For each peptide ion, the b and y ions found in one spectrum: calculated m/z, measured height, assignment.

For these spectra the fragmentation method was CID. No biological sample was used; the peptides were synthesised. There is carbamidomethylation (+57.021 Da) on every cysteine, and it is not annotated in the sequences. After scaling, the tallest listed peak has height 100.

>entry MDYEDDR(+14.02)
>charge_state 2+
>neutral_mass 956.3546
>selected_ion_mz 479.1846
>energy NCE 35
pic 711.294 intensité 100 "y5"
pic 826.321 intensité 40 "y6"
pic 247.075 intensité 38 "b2"
pic 548.231 intensité 34 "y4"
pic 419.188 intensité 28 "y3"
pic 304.162 intensité 19 "y2"
pic 410.138 intensité 17 "b3"
pic 356.151 intensité 14 "y5++"
pic 539.181 intensité 9 "b4"
pic 189.135 intensité 7 "y1"
pic 769.234 intensité 5 "b6"
pic 654.208 intensité 4 "b5"
pic 413.664 intensité 3 "y6++"

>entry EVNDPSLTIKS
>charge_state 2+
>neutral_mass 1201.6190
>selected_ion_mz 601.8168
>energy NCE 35
pic 745.445 intensité 100 "y7"
pic 448.277 intensité 40 "y4"
pic 974.515 intensité 33 "y9"
pic 234.145 intensité 30 "y2"
pic 969.489 intensité 27 "b9"
pic 537.295 intensité 23 "y10++"
pic 860.472 intensité 19 "y8"
pic 487.761 intensité 17 "y9++"
pic 755.357 intensité 14 "b7"
pic 324.700 intensité 12 "y6++"
pic 347.229 intensité 11 "y3"
pic 458.188 intensité 11 "b4"
pic 561.361 intensité 11 "y5"
pic 549.295 intensité 9 "b10++"
pic 648.393 intensité 8 "y6"
pic 856.405 intensité 7 "b8"
pic 555.241 intensité 6 "b5"
pic 229.118 intensité 5 "b2"
pic 343.161 intensité 5 "b3"
pic 373.226 intensité 4 "y7++"
pic 642.273 intensité 4 "b6"

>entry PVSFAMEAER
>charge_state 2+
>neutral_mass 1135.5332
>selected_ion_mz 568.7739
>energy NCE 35
pic 940.419 intensité 100 "y8"
pic 706.319 intensité 23 "y6"
pic 635.282 intensité 20 "y5"
pic 853.387 intensité 18 "y7"
pic 197.128 intensité 12 "b2"
pic 504.241 intensité 10 "y4"
pic 502.266 intensité 8 "b5"
pic 284.160 intensité 7 "b3"
pic 375.199 intensité 6 "y3"
pic 1039.488 intensité 5 "y9"
pic 431.229 intensité 4 "b4"
pic 762.349 intensité 4 "b7"
pic 633.307 intensité 3 "b6"
pic 962.429 intensité 3 "b9"
pic 175.119 intensité 2 "y1"
pic 304.162 intensité 1 "y2"

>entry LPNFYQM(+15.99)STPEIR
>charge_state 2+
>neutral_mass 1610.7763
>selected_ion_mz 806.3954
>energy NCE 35
pic 749.853 intensité 100 "y12++"
pic 514.298 intensité 95 "y4"
pic 1140.535 intensité 57 "y9"
pic 977.472 intensité 49 "y8"
pic 702.378 intensité 34 "y6"
pic 849.413 intensité 32 "y7"
pic 288.203 intensité 28 "y2"
pic 1287.604 intensité 23 "y10"
pic 615.346 intensité 22 "y5"
pic 1098.492 intensité 22 "b9"
pic 1401.647 intensité 19 "y11"
pic 1324.588 intensité 16 "b11"
pic 701.327 intensité 14 "y11++"
pic 635.319 intensité 13 "b5"
pic 763.377 intensité 13 "b6"
pic 472.255 intensité 10 "b4"
pic 910.413 intensité 10 "b7"
pic 1437.672 intensité 7 "b12"
pic 997.445 intensité 6 "b8"
pic 325.187 intensité 5 "b3"
pic 425.210 intensité 5 "y7++"
pic 570.771 intensité 4 "y9++"
pic 417.246 intensité 2 "y3"
pic 489.240 intensité 1 "y8++"
pic 644.306 intensité 1 "y10++"

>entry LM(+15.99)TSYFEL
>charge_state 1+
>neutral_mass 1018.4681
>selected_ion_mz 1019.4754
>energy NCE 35
pic 888.381 intensité 100 "b7"
pic 759.338 intensité 62 "b6"
pic 612.270 intensité 22 "b5"
pic 362.174 intensité 9 "b3"
pic 658.308 intensité 8 "y5"
pic 449.206 intensité 7 "b4"
pic 571.276 intensité 5 "y4"
pic 906.391 intensité 5 "y7"
pic 408.213 intensité 3 "y3"

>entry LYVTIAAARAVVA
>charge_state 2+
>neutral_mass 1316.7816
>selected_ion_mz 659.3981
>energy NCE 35
pic 614.874 intensité 100 "b12++"
pic 565.340 intensité 69 "b11++"
pic 1129.673 intensité 57 "b11"
pic 515.806 intensité 25 "b10++"
pic 1030.604 intensité 18 "b10"
pic 586.367 intensité 8 "y6"
pic 959.567 intensité 8 "b9"
pic 602.856 intensité 6 "y12++"
pic 480.287 intensité 5 "b9++"
pic 189.123 intensité 3 "y2"
pic 732.429 intensité 3 "b7"
pic 803.466 intensité 3 "b8"
pic 942.573 intensité 2 "y10"
pic 288.192 intensité 1 "y3"
pic 359.229 intensité 1 "y4"
pic 471.790 intensité 1 "y10++"
pic 521.324 intensité 1 "y11++"

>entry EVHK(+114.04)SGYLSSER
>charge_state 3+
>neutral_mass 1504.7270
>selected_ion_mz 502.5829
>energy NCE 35
pic 478.226 intensité 100 "y4"
pic 591.310 intensité 35 "y5"
pic 449.717 intensité 34 "y8++"
pic 458.220 intensité 28 "b7++"
pic 639.315 intensité 22 "y10++"
pic 391.194 intensité 19 "y3"
pic 514.762 intensité 14 "b8++"
pic 296.158 intensité 11 "y5++"
pic 688.849 intensité 7 "y11++"
pic 304.162 intensité 6 "y2"
pic 348.177 intensité 6 "b5++"
pic 558.278 intensité 6 "b9++"
pic 570.786 intensité 6 "y9++"
pic 695.347 intensité 6 "b5"
pic 898.427 intensité 5 "y8"
pic 175.119 intensité 4 "y1"
pic 666.315 intensité 4 "b11++"
pic 377.690 intensité 3 "y6++"
pic 406.201 intensité 3 "y7++"
pic 754.373 intensité 3 "y6"
pic 239.616 intensité 2 "y4++"
pic 366.177 intensité 2 "b3"
pic 601.794 intensité 2 "b10++"
pic 608.315 intensité 2 "b4"
pic 811.394 intensité 2 "y7"
pic 915.432 intensité 2 "b7"
pic 183.592 intensité 1 "b3++"
pic 229.118 intensité 1 "b2"
pic 304.661 intensité 1 "b4++"
pic 376.688 intensité 1 "b6++"
pic 752.369 intensité 1 "b6"

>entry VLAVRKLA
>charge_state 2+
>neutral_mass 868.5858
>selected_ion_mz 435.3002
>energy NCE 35
pic 657.441 intensité 100 "y6"
pic 390.776 intensité 63 "b7++"
pic 385.766 intensité 49 "y7++"
pic 329.224 intensité 47 "y6++"
pic 213.160 intensité 29 "b2"
pic 586.404 intensité 18 "y5"
pic 667.461 intensité 13 "b6"
pic 284.197 intensité 9 "b3"
pic 487.335 intensité 7 "y4"
pic 203.139 intensité 5 "y2"
pic 770.525 intensité 5 "y7"
pic 539.366 intensité 3 "b5"
pic 293.705 intensité 2 "y5++"
pic 331.234 intensité 2 "y3"
pic 383.265 intensité 2 "b4"

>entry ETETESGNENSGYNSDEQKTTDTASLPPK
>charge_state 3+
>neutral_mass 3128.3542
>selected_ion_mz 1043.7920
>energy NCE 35
pic 1270.573 intensité 100 "y24++"
pic 1227.057 intensité 50 "y23++"
pic 866.423 intensité 37 "y16++"
pic 976.466 intensité 34 "y18++"
pic 1077.003 intensité 33 "y20++"
pic 1019.982 intensité 31 "y19++"
pic 1385.618 intensité 25 "y26++"
pic 1335.094 intensité 23 "y25++"
pic 809.402 intensité 22 "y15++"
pic 1141.525 intensité 18 "y21++"
pic 1198.546 intensité 18 "y22++"
pic 341.218 intensité 13 "y3"
pic 541.334 intensité 11 "y5"
pic 713.419 intensité 10 "y7"
pic 947.955 intensité 10 "y17++"
pic 977.369 intensité 10 "b9"
pic 1415.738 intensité 10 "y13"
pic 1030.542 intensité 9 "y10"
pic 708.372 intensité 7 "y13++"
pic 765.886 intensité 6 "y14++"
pic 828.446 intensité 6 "y8"
pic 929.494 intensité 6 "y9"
pic 1395.079 intensité 6 "b26++"
pic 1450.139 intensité 6 "y27++"
pic 1286.695 intensité 5 "y12"
pic 579.822 intensité 4 "y11++"
pic 643.851 intensité 4 "y12++"
pic 1208.978 intensité 4 "b22++"
pic 1398.529 intensité 4 "b13"
pic 848.327 intensité 3 "b8"
pic 1178.444 intensité 3 "b11"
pic 590.230 intensité 2 "b5"
pic 612.372 intensité 2 "y6"
pic 677.262 intensité 2 "b6"
pic 1151.465 intensité 2 "b21++"
pic 734.284 intensité 1 "b7"
pic 1091.412 intensité 1 "b10"
pic 1158.636 intensité 1 "y11"

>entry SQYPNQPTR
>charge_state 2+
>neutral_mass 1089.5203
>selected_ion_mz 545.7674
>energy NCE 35
pic 712.374 intensité 100 "y6"
pic 875.437 intensité 69 "y7"
pic 438.222 intensité 39 "y7++"
pic 216.098 intensité 37 "b2"
pic 379.161 intensité 35 "b3"
pic 373.219 intensité 20 "y3"
pic 718.315 intensité 13 "b6"
pic 501.278 intensité 2 "y4"
pic 615.321 intensité 2 "y5"
pic 916.416 intensité 2 "b8"
pic 356.690 intensité 1 "y6++"
pic 502.251 intensité 1 "y8++"